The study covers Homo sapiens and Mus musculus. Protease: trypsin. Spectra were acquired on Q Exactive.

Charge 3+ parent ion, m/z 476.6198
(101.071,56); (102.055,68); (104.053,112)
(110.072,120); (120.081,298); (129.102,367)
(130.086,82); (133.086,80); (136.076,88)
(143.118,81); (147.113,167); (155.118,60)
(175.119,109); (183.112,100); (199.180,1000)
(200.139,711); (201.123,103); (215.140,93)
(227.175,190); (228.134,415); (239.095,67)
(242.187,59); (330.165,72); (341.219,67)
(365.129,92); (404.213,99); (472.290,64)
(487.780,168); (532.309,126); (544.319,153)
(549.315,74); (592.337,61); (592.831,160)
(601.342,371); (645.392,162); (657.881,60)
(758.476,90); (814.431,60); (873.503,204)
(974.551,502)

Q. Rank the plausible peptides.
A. LINLTDILKQEK (prob. 0.99)

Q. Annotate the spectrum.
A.
147.11 → y1
404.21 → y3
532.31 → y4
645.39 → y5
758.48 → y6
873.50 → y7
974.55 → y8
487.78 → y8++
544.32 → y9++
601.34 → y10++
657.88 → y11++
227.18 → b2
341.22 → b3
129.10 → y1-H2O
130.09 → y1-NH3
592.34 → y10-H2O++
592.83 → y10-NH3++
199.18 → a2
200.14 → internal IN-CO
215.14 → internal LT
228.13 → internal IN
242.19 → internal LK
330.17 → internal LTD
101.07 → immonium Q
102.06 → immonium E

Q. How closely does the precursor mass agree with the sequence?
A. By calculation the m/z is 476.6205, which means an error of -1.4 ppm.

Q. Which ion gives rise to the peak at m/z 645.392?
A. m/z 645.392: y5, the last 5 residues (LKQEK), charge 1+.